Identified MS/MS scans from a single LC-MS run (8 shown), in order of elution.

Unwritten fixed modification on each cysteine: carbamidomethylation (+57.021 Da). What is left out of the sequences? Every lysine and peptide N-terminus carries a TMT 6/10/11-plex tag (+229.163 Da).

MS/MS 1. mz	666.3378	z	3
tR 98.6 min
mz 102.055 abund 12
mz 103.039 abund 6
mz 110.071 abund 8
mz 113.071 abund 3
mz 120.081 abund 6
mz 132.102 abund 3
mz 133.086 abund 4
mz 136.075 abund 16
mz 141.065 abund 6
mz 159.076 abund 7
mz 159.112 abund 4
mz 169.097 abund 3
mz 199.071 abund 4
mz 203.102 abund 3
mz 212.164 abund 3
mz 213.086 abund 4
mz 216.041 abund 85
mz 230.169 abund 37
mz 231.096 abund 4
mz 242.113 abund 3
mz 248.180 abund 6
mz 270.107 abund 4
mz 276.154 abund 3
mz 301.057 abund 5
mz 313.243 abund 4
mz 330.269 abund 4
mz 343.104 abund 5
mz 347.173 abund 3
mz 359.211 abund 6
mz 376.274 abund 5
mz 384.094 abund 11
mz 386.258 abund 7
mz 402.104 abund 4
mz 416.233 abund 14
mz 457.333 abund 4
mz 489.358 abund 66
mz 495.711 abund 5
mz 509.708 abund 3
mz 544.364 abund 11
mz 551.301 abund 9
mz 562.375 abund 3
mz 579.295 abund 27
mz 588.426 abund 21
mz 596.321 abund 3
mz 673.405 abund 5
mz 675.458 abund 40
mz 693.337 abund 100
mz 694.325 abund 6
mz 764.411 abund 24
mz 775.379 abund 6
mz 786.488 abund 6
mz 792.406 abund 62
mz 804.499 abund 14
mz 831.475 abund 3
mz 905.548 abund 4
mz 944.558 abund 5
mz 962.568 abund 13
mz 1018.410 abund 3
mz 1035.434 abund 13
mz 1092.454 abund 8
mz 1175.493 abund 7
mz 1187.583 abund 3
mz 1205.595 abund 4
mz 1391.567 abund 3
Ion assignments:
m/z 132.102: y1
m/z 489.358: y2
m/z 588.426: y3
m/z 675.458: y4
m/z 804.499: y5
m/z 905.548: y6
m/z 962.568: y7
m/z 1205.595: y8
m/z 359.211: b1
m/z 416.233: b2
m/z 579.295: b3
m/z 693.337: b4
m/z 792.406: b5
m/z 1035.434: b6
m/z 1092.454: b7
m/z 786.488: y5-18
m/z 944.558: y7-18
m/z 1187.583: y8-18
m/z 775.379: b5-17
m/z 1018.410: b6-17
m/z 1175.493: b8-18
m/z 1391.567: b10-18
m/z 551.301: a3
m/z 764.411: a5
m/z 141.065: internal GT-18
m/z 159.076: internal GT
m/z 203.102: internal TE-28
m/z 213.086: internal TE-18
m/z 231.096: internal TE
m/z 301.057: internal Y[+79.9663]G
m/z 343.104: internal VY[+79.9663]
m/z 384.094: internal Y[+79.9663]GT-18
m/z 402.104: internal Y[+79.9663]GT
m/z 457.333: internal VK
m/z 544.364: internal SVK
m/z 673.405: internal ESVK
m/z 102.055: Imm-E
m/z 136.075: Imm-Y
m/z 216.041: Imm-Y(ph)
m/z 230.169: tag ion
Best candidate: EGYNVY[+79.9663]GTESVKI
Probability correct: 0.99
Monoisotopic mass: 1995.9960 Da; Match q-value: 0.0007

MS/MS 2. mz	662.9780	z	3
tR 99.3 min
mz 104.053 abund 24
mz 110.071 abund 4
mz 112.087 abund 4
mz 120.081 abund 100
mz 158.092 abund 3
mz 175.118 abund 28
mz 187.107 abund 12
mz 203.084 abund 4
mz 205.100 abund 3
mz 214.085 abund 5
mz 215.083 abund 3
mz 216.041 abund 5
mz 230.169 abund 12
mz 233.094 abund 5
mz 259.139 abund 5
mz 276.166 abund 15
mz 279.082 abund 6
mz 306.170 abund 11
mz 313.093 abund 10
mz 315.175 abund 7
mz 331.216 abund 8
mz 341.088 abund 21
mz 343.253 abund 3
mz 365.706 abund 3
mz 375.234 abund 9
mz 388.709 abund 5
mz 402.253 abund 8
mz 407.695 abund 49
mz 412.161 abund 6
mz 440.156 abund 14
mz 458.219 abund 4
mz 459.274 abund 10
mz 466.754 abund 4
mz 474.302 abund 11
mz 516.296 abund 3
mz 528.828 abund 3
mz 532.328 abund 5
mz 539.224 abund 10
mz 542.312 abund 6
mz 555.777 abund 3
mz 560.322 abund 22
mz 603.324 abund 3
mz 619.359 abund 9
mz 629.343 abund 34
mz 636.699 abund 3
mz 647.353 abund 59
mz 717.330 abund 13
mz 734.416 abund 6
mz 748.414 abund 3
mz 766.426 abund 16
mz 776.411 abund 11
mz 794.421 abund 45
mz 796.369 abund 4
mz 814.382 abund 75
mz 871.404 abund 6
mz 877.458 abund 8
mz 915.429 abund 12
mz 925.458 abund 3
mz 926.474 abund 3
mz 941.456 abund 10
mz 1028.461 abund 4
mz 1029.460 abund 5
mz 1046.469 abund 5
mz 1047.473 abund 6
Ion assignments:
m/z 175.118: y1
m/z 276.166: y2
m/z 375.234: y3
m/z 474.302: y4
m/z 717.330: y5
m/z 814.382: y6
m/z 407.695: y6^2
m/z 915.429: y7
m/z 458.219: y7^2
m/z 1046.469: y8
m/z 331.216: b1
m/z 402.253: b2
m/z 459.274: b3
m/z 560.322: b4
m/z 647.353: b5
m/z 794.421: b6
m/z 941.456: b7
m/z 158.092: y1-17
m/z 259.139: y2-17
m/z 796.369: y6-18
m/z 1028.461: y8-18
m/z 542.312: b4-18
m/z 629.343: b5-18
m/z 776.411: b6-18
m/z 877.458: b7-64
m/z 532.328: a4
m/z 619.359: a5
m/z 766.426: a6
m/z 205.100: internal MT-28
m/z 215.083: internal MT-18
m/z 233.094: internal MT
m/z 279.082: internal M[+15.9949]M
m/z 313.093: internal PY[+79.9663]-28
m/z 341.088: internal PY[+79.9663]
m/z 440.156: internal PY[+79.9663]V
m/z 539.224: internal PY[+79.9663]VV
m/z 104.053: Imm-M
m/z 112.087: Imm-R-17
m/z 120.081: Imm-F
m/z 216.041: Imm-Y(ph)
m/z 230.169: tag ion
m/z 1047.473: y8+i
Best candidate: TAGTSFM[+15.9949]MTPY[+79.9663]VVTR
Probability correct: 0.98
Monoisotopic mass: 1985.9195 Da; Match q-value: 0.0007

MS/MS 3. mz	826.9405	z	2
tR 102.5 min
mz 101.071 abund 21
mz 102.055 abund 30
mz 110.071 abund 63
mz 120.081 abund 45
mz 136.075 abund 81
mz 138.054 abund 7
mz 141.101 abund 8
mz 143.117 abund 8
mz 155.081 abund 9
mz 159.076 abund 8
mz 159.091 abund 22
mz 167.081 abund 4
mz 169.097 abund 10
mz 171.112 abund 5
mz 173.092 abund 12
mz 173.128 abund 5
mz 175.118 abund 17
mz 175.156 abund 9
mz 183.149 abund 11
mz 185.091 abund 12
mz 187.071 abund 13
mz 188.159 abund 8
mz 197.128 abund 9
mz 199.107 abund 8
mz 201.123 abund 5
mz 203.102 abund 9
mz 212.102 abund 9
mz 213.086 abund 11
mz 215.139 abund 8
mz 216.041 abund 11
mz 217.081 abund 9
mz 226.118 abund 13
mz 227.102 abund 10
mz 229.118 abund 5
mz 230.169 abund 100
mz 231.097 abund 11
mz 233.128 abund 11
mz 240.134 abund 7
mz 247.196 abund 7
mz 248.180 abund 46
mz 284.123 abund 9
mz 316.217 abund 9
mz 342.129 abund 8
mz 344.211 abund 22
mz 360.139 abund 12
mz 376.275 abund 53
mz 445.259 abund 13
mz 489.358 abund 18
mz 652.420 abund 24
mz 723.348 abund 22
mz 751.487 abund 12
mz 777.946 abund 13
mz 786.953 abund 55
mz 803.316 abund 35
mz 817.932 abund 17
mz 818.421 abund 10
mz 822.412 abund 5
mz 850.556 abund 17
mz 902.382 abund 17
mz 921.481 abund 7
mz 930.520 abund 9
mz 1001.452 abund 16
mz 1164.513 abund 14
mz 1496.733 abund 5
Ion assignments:
m/z 376.275: y1
m/z 489.358: y2
m/z 652.420: y3
m/z 751.487: y4
m/z 850.556: y5
m/z 344.211: b1
m/z 445.259: b2
m/z 803.316: b4
m/z 902.382: b5
m/z 1001.452: b6
m/z 1164.513: b7
m/z 316.217: a1
m/z 777.946: precursor-98^2
m/z 817.932: precursor-18^2
m/z 818.421: precursor-17^2
m/z 136.075: Imm-Y
m/z 216.041: Imm-Y(ph)
m/z 230.169: tag ion
Best candidate: NTY[+79.9663]DVVYLK
Probability correct: 0.99
Monoisotopic mass: 1651.8628 Da; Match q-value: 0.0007

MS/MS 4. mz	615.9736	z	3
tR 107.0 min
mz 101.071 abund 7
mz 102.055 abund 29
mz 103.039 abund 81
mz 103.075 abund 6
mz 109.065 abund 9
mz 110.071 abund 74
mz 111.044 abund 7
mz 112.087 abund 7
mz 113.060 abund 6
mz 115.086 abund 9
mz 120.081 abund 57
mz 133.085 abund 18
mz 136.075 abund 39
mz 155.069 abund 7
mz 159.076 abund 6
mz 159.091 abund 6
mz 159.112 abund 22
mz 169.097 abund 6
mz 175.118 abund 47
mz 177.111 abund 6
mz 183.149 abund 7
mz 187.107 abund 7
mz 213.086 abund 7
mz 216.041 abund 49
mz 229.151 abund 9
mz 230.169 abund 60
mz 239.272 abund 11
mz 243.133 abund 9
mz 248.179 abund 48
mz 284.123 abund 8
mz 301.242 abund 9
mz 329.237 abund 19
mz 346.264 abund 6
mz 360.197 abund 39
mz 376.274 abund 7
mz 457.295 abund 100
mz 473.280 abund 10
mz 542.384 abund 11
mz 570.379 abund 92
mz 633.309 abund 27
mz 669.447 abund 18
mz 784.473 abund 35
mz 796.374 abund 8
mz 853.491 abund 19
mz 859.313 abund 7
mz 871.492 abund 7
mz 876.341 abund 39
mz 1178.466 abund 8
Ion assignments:
m/z 175.118: y1
m/z 360.197: y3
m/z 473.280: y4
m/z 633.309: y5
m/z 876.341: y6
m/z 329.237: b1
m/z 457.295: b2
m/z 570.379: b3
m/z 669.447: b4
m/z 784.473: b5
m/z 859.313: y6-17
m/z 853.491: b6-18
m/z 301.242: a1
m/z 542.384: a3
m/z 159.112: internal SV-28
m/z 169.097: internal SV-18
m/z 187.107: internal SV
m/z 101.071: Imm-Q
m/z 112.087: Imm-R-17
m/z 136.075: Imm-Y
m/z 216.041: Imm-Y(ph)
m/z 230.169: tag ion
Best candidate: VQLVDSVY[+79.9663]CIGQR
Probability correct: 0.99
Monoisotopic mass: 1844.9059 Da; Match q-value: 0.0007

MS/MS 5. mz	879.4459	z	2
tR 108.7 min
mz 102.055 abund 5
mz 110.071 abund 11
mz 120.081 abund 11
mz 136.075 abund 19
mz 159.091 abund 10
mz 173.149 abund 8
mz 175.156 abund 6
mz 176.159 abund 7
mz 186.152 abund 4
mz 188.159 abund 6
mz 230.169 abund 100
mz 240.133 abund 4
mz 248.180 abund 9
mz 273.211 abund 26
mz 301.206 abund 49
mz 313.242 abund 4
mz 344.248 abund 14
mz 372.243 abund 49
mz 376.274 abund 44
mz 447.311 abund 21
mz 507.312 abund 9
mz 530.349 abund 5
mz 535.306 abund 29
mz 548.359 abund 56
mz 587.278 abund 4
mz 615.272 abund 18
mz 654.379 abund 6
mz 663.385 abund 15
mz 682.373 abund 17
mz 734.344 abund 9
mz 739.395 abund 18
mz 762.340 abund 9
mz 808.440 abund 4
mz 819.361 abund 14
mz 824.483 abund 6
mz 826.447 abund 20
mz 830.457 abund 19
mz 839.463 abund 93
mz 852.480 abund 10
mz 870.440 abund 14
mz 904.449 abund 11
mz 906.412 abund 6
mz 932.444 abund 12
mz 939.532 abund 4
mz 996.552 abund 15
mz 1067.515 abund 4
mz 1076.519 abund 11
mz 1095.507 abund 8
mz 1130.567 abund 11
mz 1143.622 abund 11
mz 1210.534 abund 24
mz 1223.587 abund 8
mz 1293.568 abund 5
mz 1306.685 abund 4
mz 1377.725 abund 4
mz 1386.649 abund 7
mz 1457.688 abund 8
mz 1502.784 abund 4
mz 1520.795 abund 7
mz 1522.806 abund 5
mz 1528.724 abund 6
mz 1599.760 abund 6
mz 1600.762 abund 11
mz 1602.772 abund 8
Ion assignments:
m/z 376.274: y1
m/z 447.311: y2
m/z 548.359: y3
m/z 663.385: y4
m/z 826.447: y5
m/z 939.532: y6
m/z 996.552: y7
m/z 1143.622: y8
m/z 1386.649: y9
m/z 1457.688: y10
m/z 301.206: b1
m/z 372.243: b2
m/z 615.272: b3
m/z 762.340: b4
m/z 819.361: b5
m/z 932.444: b6
m/z 1095.507: b7
m/z 1210.534: b8
m/z 530.349: y3-18
m/z 808.440: y5-18
m/z 1293.568: b9-18
m/z 273.211: a1
m/z 344.248: a2
m/z 587.278: a3
m/z 734.344: a4
m/z 904.449: a6
m/z 1067.515: a7
m/z 830.457: precursor-98^2
m/z 870.440: precursor-18^2
m/z 120.081: Imm-F
m/z 136.075: Imm-Y
m/z 230.169: tag ion
Best candidate: AAY[+79.9663]FGIYDTAK
Probability correct: 0.98
Monoisotopic mass: 1756.8843 Da; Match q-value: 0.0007

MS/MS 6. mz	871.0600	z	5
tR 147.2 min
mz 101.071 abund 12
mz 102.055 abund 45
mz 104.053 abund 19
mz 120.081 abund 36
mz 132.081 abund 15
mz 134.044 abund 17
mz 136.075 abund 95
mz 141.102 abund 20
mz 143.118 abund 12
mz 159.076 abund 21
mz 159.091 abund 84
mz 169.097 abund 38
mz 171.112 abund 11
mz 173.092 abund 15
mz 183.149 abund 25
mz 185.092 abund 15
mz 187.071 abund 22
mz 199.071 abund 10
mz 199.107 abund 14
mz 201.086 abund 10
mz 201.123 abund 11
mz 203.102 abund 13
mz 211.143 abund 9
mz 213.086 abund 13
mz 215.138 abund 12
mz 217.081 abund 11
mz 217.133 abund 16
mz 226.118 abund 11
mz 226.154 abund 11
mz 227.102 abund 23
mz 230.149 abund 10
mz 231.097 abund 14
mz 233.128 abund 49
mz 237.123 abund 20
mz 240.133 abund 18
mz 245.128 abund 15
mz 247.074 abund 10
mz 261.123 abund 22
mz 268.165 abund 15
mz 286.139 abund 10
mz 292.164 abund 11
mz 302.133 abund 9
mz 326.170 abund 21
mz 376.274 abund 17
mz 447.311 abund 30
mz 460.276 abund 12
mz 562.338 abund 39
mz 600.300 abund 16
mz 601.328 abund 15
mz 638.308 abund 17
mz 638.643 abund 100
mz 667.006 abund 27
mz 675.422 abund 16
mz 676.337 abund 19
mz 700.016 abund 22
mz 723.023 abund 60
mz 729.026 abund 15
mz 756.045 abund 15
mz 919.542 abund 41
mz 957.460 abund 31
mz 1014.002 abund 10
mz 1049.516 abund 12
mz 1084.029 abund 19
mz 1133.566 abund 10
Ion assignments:
m/z 376.274: y1
m/z 447.311: y2
m/z 562.338: y3
m/z 675.422: y4
m/z 919.542: y6
m/z 460.276: y6^2
m/z 600.300: b10^3
m/z 957.460: b11^2
m/z 638.643: b11^3
m/z 1014.002: b12^2
m/z 676.337: b12^3
m/z 1049.516: b13^2
m/z 700.016: b13^3
m/z 729.026: b14^3
m/z 1084.029: b14-18^2
m/z 1133.566: b15-18^2
m/z 302.133: internal TAE
m/z 101.071: Imm-Q
m/z 102.055: Imm-E
m/z 120.081: Imm-F
m/z 136.075: Imm-Y
Best candidate: VKVENHY[+79.9663]DFQDIASVVALTQTYATAEPFIDAK
Probability correct: 0.90
Monoisotopic mass: 4350.2434 Da; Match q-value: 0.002

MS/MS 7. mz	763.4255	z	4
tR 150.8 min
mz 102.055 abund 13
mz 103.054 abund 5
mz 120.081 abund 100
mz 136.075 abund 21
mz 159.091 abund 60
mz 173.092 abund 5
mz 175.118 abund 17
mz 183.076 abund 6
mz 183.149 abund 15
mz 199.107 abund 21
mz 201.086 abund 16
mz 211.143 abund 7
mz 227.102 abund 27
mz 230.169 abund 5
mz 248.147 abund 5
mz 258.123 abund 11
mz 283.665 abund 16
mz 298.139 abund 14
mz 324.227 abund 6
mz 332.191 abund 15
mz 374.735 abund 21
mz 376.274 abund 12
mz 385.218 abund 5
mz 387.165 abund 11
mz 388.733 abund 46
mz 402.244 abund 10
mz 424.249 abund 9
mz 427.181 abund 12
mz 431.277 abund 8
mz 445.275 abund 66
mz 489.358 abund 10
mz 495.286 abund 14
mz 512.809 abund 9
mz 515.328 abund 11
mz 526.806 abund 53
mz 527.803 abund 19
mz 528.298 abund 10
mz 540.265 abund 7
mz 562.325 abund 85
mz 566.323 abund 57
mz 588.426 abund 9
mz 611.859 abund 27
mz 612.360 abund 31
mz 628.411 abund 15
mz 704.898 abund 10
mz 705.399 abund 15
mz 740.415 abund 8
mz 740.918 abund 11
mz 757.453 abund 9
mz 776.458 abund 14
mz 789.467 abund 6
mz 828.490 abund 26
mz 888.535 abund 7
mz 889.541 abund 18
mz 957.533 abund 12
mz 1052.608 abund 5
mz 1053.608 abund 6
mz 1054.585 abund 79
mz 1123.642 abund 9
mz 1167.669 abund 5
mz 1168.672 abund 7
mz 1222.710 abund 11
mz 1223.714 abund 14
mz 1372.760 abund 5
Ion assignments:
m/z 175.118: y1
m/z 402.244: y3
m/z 515.328: y4
m/z 628.411: y5
m/z 757.453: y6
m/z 828.490: y7
m/z 957.533: y8
m/z 1054.585: y9
m/z 1167.669: y10
m/z 424.249: b2
m/z 495.286: b3
m/z 248.147: b3^2
m/z 566.323: b4
m/z 283.665: b4^2
m/z 332.191: b5^2
m/z 776.458: b6
m/z 388.733: b6^2
m/z 889.541: b7
m/z 445.275: b7^2
m/z 1052.608: b8
m/z 526.806: b8^2
m/z 1123.642: b9
m/z 562.325: b9^2
m/z 1222.710: b10
m/z 611.859: b10^2
m/z 704.898: b11^2
m/z 740.415: b12^2
m/z 385.218: y3-17
m/z 173.092: internal AE-28
m/z 183.076: internal AE-18
m/z 183.149: internal PI-28
m/z 199.107: internal PE-28
m/z 201.086: internal AE
m/z 211.143: internal PI
m/z 227.102: internal PE
m/z 258.123: internal WA
m/z 298.139: internal PEA
m/z 324.227: internal PIL
m/z 387.165: internal WAE
m/z 427.181: internal PEAE
m/z 540.265: internal PEAEL
m/z 102.055: Imm-E
m/z 120.081: Imm-F
m/z 136.075: Imm-Y
m/z 159.091: Imm-W
m/z 230.169: tag ion
m/z 612.360: b10^2+i
m/z 705.399: b11^2+i
m/z 740.918: b12^2+i
m/z 1053.608: b8+i
m/z 1168.672: y10+i
m/z 1223.714: b10+i
Best candidate: GHAAPILYAVWAEAGFLPEAELLNLR
Probability correct: 0.90
Monoisotopic mass: 3049.6592 Da; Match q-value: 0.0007

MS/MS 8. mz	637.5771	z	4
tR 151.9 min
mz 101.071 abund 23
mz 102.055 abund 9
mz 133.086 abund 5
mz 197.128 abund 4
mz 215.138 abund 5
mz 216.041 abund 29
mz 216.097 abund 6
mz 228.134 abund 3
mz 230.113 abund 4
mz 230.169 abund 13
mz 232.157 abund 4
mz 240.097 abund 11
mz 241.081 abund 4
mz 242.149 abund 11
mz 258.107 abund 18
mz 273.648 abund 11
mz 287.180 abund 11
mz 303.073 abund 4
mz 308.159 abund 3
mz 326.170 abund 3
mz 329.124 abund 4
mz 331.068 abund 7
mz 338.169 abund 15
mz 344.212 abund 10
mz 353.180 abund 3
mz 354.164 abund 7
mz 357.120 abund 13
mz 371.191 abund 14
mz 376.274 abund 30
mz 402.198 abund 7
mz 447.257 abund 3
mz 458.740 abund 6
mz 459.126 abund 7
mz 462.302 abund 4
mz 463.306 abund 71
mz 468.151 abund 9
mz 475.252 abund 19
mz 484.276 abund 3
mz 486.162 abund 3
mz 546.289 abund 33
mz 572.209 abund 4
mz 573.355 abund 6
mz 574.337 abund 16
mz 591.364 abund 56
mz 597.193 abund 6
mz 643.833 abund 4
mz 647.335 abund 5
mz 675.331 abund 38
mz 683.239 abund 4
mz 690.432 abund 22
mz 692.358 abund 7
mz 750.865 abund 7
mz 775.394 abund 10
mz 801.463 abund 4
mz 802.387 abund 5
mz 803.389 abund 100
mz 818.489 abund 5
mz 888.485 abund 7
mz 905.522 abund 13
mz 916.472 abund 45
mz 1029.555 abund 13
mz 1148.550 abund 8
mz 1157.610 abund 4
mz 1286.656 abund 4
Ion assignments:
m/z 376.274: y1
m/z 463.306: y2
m/z 232.157: y2^2
m/z 591.364: y3
m/z 690.432: y4
m/z 818.489: y5
m/z 905.522: y6
m/z 1148.550: y7
m/z 344.212: b1
m/z 475.252: b2
m/z 546.289: b3
m/z 675.331: b4
m/z 803.389: b5
m/z 916.472: b6
m/z 1029.555: b7
m/z 1157.610: b8
m/z 1286.656: b9
m/z 573.355: y3-18
m/z 574.337: y3-17
m/z 287.180: y3-18^2
m/z 801.463: y5-17
m/z 750.865: y10-18^2
m/z 447.257: a2
m/z 647.335: a4
m/z 775.394: a5
m/z 216.097: internal SQ
m/z 228.134: internal QV
m/z 230.113: internal EQ-28
m/z 240.097: internal EQ-18
m/z 242.149: internal QI
m/z 258.107: internal EQ
m/z 303.073: internal Y[+79.9663]S-28
m/z 329.124: internal IY[+79.9663]-28
m/z 331.068: internal Y[+79.9663]S
m/z 353.180: internal EQI-18
m/z 357.120: internal IY[+79.9663]
m/z 371.191: internal EQI
m/z 459.126: internal Y[+79.9663]SQ
m/z 468.151: internal EIY[+79.9663]-18
m/z 484.276: internal EQII
m/z 486.162: internal EIY[+79.9663]
m/z 572.209: internal IY[+79.9663]SQ
m/z 101.071: Imm-Q
m/z 102.055: Imm-E
m/z 216.041: Imm-Y(ph)
m/z 230.169: tag ion
Best candidate: NMAEQIIQEIY[+79.9663]SQVQSK
Probability correct: 0.99
Monoisotopic mass: 2546.2857 Da; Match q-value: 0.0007

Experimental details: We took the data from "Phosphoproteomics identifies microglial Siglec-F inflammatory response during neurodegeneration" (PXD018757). Taxonomy: Mus musculus. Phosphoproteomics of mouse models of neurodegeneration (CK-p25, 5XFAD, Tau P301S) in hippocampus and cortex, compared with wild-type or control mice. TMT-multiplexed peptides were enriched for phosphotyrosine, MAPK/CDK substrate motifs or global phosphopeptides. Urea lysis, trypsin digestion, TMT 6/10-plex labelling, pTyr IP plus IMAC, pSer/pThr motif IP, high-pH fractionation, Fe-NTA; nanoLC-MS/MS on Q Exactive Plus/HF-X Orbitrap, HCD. For digestion, trypsin was used. Fragmentation was carried out by HCD.